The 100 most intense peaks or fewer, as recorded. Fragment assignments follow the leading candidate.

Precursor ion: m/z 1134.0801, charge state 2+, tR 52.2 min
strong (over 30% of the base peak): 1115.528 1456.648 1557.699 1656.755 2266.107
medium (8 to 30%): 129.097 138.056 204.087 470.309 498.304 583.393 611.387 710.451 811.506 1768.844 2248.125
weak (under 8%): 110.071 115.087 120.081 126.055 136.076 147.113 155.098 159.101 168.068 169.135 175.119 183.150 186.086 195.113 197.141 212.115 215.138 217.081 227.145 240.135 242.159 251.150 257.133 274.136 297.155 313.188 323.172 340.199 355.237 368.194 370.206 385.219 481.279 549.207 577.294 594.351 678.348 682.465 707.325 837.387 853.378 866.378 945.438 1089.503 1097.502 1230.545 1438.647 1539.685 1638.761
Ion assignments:
175.119: y1+ +R
1115.528: y9+
1230.545: y10+ +D
1456.648: y12+ +PE
1557.699: y13+ +T
1656.755: y14+ +V
385.219: b4+
498.304: b5+ +I
611.387: b6+ +I
710.451: b7+ +V
811.506: b8+ +T
707.325: y5-H2O+
1097.502: y9-H2O+
1438.647: y12-H2O+
1539.685: y13-H2O+
1638.761: y14-H2O+
240.135: b3-NH3+
368.194: b4-NH3+
481.279: b5-NH3+
470.309: a5+
583.393: a6+
682.465: a7+
313.188: AQI internal
370.206: GAQI internal
120.081: imm(F)
136.076: imm(Y)
Best candidate: KGAQIIVTPEDGIYGW[Oxidation]SFNR
Confidence: 35%
Other possibilities: none close

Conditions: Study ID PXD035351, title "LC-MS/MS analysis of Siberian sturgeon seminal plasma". Sample organism: Acipenser baerii. The sample: material: seminal plasma; treatment: LH-RH injection. Peptides were generated by digestion with trypsin. The instrument was Orbitrap Exploris 480.